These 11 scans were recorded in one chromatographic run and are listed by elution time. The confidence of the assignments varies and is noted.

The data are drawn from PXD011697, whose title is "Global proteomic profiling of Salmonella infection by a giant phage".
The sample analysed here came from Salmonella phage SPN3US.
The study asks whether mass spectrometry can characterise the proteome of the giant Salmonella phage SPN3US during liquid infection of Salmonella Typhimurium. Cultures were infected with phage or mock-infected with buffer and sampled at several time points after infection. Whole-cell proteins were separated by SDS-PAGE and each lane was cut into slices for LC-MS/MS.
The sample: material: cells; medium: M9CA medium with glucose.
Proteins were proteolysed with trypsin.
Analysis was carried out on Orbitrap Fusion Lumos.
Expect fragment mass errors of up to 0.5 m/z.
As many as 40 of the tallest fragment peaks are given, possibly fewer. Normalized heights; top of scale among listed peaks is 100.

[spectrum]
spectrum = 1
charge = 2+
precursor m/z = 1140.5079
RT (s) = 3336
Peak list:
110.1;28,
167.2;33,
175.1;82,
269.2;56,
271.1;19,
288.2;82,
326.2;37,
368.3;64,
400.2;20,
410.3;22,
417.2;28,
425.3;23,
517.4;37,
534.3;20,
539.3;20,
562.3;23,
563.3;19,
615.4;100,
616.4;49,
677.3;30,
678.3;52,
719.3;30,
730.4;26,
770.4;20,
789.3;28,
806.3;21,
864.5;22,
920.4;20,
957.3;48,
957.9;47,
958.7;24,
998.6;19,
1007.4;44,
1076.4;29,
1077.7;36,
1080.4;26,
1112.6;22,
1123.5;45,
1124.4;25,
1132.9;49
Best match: MHVH(cam)DENNEC(cam)GIGDVVEIR
Confidence: possible, 40%
Not ruled out: MH(cam)VHDENNEC(cam)GIGDVVEIR - unlikely, 25%
Annotation (first sequence):
110.1 → immonium H
175.1 → y_1
269.2 → b_2
271.1 → y_2-NH3
288.2 → y_2
368.3 → b_3
400.2 → y_3-NH3
417.2 → y_3
534.3 → a_4
562.3 → b_4
615.4 → y_5
616.4 → y_5 13C
677.3 → b_5
730.4 → y_6
770.4 → y_7-NH3
806.3 → b_6
920.4 → b_7
957.3 → y_16++ or y_9

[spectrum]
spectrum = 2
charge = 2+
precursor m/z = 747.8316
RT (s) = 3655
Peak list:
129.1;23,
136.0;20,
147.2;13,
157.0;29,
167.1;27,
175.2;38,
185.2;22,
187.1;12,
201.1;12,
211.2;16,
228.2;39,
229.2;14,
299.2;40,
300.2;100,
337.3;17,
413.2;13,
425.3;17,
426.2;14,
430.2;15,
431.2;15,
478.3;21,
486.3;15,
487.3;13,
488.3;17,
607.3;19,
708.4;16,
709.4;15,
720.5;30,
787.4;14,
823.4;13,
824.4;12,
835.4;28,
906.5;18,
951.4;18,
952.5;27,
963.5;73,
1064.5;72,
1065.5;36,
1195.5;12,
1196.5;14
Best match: (ac)-AADMTGADIEAMTR
Confidence: likely, 80%
Not ruled out: none in contention
Annotation:
157.0 → a_2 or y_1-H2O
167.1 → b_2-H2O
175.2 → y_1
185.2 → b_2
300.2 → b_3
413.2 → b_4-H2O
431.2 → b_4
478.3 → y_4
607.3 → y_5
720.5 → y_6
835.4 → y_7
906.5 → y_8
963.5 → y_9
1064.5 → y_10
1065.5 → y_10 13C
1195.5 → y_11

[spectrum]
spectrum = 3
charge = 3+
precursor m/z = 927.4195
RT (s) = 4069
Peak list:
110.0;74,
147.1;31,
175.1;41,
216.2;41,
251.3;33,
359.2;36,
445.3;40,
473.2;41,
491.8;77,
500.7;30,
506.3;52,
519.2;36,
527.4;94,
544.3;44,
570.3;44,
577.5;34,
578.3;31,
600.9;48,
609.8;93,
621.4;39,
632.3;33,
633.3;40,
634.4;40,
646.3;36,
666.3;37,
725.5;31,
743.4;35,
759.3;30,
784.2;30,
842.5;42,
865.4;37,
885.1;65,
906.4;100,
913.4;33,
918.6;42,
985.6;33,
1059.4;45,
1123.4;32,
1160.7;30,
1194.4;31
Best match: TM(diox)SHAAQVASAMILAAAGHEDDFM(ox)TR
Confidence: unlikely, 35%
Not ruled out: none in contention
Annotation:
110.0 → immonium H
175.1 → y_1
544.3 → b_11++
570.3 → y_4
609.8 → b_12++
666.3 → b_13++
725.5 → y_13++
759.3 → b_7
1123.4 → y_9
1194.4 → y_10

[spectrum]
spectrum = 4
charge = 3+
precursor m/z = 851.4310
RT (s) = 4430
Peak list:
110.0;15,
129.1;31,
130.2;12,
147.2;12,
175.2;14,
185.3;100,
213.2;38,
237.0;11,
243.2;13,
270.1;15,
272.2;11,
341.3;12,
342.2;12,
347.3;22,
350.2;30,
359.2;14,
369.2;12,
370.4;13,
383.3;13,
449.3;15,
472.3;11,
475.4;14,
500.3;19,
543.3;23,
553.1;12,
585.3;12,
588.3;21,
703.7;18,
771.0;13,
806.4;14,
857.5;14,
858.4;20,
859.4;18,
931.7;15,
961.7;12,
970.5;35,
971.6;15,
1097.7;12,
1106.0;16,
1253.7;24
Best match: VLESAIANAE(me)HNDGADIDDLKVTK
Confidence: unlikely, 35%
Not ruled out: none in contention
Annotation:
110.0 → immonium H
129.1 → y_1-H2O
147.2 → y_1
185.3 → a_2
213.2 → b_2
342.2 → b_3
347.3 → y_3
472.3 → a_5
475.4 → y_4
500.3 → b_5
588.3 → y_5 or y_11++
703.7 → y_6
771.0 → y_14++
931.7 → y_8
961.7 → y_18-H2O++
970.5 → y_18++
1106.0 → y_21++

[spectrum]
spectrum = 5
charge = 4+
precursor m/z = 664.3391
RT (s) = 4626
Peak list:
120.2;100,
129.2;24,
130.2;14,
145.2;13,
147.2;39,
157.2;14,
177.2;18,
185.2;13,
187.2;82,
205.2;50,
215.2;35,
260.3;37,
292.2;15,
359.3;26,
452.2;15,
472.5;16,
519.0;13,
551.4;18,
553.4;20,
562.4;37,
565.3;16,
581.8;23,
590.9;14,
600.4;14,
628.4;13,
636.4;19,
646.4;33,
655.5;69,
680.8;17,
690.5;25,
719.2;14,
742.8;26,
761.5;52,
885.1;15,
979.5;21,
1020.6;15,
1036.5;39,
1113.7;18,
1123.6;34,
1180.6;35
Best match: TLTIADN(deam)GVGMNRDEVIDHLGTIAK
Confidence: possible, 55%
Not ruled out: none in contention
Annotation:
129.2 → y_1-H2O
147.2 → y_1
187.2 → a_2
215.2 → b_2
680.8 → y_19+++
719.2 → y_20+++
742.8 → y_21+++
885.1 → y_16++
1020.6 → y_19++
1113.7 → y_21++

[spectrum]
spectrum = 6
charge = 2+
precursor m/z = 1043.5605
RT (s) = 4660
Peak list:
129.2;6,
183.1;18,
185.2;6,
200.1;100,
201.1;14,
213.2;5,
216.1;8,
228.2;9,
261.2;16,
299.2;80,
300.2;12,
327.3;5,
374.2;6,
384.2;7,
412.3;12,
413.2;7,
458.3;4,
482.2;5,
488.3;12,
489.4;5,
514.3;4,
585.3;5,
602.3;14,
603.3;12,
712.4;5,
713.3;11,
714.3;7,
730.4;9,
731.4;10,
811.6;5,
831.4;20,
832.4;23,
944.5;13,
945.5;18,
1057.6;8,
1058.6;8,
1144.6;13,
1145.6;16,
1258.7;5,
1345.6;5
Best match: AQVINTNSLSLLTQN(deam)NLNK
Confidence: possible, 50%
Not ruled out: AQVINTNSLSLLTQNN(deam)LNK - unlikely, 20%; AQVINTNSLSLLTQ(deam)NNLNK - unlikely, 20%
Annotation (first sequence):
129.2 → y_1-H2O
183.1 → b_2-NH3
200.1 → b_2
261.2 → y_2
299.2 → b_3
374.2 → y_3
384.2 → a_4
412.3 → b_4
488.3 → y_4
489.4 → y_4 13C
585.3 → y_5-H2O
713.3 → y_6-H2O or a_7
730.4 → y_13++
731.4 → y_6
811.6 → b_8-NH3
832.4 → y_7
945.5 → y_8
1058.6 → y_9
1145.6 → y_10
1258.7 → y_11
1345.6 → y_12

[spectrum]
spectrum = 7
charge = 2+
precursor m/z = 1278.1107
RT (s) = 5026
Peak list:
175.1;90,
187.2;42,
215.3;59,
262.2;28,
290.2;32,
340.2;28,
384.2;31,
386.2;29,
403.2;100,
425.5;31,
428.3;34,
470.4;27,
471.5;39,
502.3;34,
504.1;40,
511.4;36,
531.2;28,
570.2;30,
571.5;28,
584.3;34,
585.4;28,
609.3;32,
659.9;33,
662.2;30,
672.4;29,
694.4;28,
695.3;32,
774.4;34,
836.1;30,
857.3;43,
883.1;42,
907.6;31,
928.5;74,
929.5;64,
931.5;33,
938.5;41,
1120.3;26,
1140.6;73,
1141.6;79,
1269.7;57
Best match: TLTGMSSINFSFKPDAYYQPMR picked at isotope +1
Confidence: confident, 99%
Not ruled out: none in contention
Annotation:
175.1 → y_1
187.2 → a_2
215.3 → b_2
386.2 → y_3-NH3
403.2 → y_3
504.1 → b_5
531.2 → y_4
694.4 → y_5
857.3 → y_6
928.5 → y_7
1120.3 → y_19++
1140.6 → y_9

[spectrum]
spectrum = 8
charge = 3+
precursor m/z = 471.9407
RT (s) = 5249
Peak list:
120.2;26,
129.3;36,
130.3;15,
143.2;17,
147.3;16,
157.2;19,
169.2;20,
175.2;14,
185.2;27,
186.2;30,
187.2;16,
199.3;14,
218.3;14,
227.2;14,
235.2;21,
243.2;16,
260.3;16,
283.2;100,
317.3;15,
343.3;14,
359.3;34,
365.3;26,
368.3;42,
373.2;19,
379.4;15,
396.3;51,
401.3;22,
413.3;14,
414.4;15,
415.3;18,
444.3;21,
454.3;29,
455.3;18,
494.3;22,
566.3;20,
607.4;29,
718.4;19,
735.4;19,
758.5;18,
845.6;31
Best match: (+26)-AANIIGIQIEFAK
Confidence: probable, 90%
Not ruled out: none in contention
Annotation:
120.2 → immonium F
147.3 → y_1
169.2 → b_2
218.3 → y_2
283.2 → b_3
359.3 → y_6-H2O++
365.3 → y_3
368.3 → y_6++
396.3 → b_4
494.3 → y_4
566.3 → b_6 or y_10++
607.4 → y_5
735.4 → y_6

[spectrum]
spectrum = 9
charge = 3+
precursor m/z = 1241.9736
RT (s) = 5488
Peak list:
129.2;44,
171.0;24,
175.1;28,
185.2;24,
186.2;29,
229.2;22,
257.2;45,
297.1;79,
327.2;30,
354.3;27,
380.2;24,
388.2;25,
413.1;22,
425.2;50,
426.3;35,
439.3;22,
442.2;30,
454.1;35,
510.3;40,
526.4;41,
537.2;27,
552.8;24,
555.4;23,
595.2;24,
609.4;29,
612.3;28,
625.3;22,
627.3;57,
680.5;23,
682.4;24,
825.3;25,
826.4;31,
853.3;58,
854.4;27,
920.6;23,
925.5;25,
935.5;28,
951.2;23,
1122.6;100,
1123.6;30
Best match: AGQPAQQSDLINVAQLTAQYYVLKPEAGNAEHAVK picked at isotope +1
Confidence: possible, 50%
Not ruled out: none in contention
Annotation:
129.2 → b_2
229.2 → a_3 or y_2-NH3
257.2 → b_3
354.3 → b_4
425.2 → b_5
555.4 → b_11++
682.4 → y_13++
825.3 → y_8
1122.6 → y_11
1123.6 → y_11 13C

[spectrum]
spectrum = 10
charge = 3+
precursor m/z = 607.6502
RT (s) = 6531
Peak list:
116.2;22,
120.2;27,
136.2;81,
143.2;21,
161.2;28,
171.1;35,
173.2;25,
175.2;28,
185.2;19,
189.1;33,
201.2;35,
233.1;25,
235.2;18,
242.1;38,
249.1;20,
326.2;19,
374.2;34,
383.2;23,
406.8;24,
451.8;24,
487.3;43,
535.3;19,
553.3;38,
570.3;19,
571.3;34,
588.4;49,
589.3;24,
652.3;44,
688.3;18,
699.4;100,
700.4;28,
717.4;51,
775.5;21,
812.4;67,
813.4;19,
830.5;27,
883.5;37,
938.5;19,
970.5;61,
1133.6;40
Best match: none found

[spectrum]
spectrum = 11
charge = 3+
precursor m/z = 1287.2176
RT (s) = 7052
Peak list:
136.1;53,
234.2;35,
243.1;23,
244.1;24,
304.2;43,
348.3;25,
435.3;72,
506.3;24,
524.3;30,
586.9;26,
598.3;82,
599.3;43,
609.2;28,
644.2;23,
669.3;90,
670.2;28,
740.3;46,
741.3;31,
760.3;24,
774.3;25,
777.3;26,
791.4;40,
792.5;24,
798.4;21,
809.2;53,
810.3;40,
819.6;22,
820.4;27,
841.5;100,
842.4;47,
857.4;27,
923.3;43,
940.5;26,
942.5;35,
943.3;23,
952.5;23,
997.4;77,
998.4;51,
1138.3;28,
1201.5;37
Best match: NQDNHSINSQN(deam)GDGVGYTMAYEFDGFGVTAAYSNSK
Confidence: possible, 60%
Not ruled out: none in contention
Annotation:
136.1 → immonium Y
234.2 → y_2
243.1 → b_2
348.3 → y_3
435.3 → y_4
598.3 → y_5
599.3 → y_5 13C
609.2 → b_5
669.3 → y_6
670.2 → y_6 13C
740.3 → y_7
791.4 → b_15++
809.2 → b_7
841.5 → y_8
842.4 → y_8 13C
923.3 → b_8
940.5 → y_9
997.4 → y_10
998.4 → y_10 13C
1138.3 → b_10
1201.5 → y_12